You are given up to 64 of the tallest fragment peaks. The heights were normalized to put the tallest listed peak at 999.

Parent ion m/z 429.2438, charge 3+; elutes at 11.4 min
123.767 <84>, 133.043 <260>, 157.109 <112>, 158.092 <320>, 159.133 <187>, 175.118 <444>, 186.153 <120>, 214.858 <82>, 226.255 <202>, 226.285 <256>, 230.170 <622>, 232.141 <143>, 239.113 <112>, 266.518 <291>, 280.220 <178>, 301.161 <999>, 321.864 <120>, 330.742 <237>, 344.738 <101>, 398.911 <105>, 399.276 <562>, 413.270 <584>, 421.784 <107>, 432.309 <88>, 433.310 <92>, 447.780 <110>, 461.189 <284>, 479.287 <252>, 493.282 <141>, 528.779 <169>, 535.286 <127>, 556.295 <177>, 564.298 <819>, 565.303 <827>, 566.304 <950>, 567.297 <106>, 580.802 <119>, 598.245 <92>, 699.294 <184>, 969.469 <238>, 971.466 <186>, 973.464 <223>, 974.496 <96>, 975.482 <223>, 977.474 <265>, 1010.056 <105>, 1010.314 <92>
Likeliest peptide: [TMT6plex]-K[TMT6plex]THC[Carbamidomethyl]S[Dehydrated]GR
P(correct): 0.90
Modifications: a TMT 6/10/11-plex tag on the N-terminus, a TMT 6/10/11-plex tag on K1, carbamidomethylation on C4 and dehydration on S5; Explained intensity: 37%; Cleavages seen: 6 of 6; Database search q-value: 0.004
Annotation: 301.161 [y3], 230.170 [whole tag], 413.270 [b3^2], 175.118 [y1], 158.092 [y1-NH3], 461.189 [y4], 133.043 [Imm-C(cam)], 699.294 [y6], 556.295 [b6^2], 232.141 [y2], 493.282 [b4^2], 157.109 [y1-H2O], 344.738 [b2^2], 598.245 [y5]

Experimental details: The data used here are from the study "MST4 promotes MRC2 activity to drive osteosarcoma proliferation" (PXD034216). Species: Homo sapiens. Recorded for this sample: strain: SaOS-2; material: osteosarcoma cells; tmt mix: MST4 overexpression and empty vector control, three replicates each. The protein sample was treated with trypsin for digestion. Instrument: Orbitrap Fusion (fragmentation by HCD).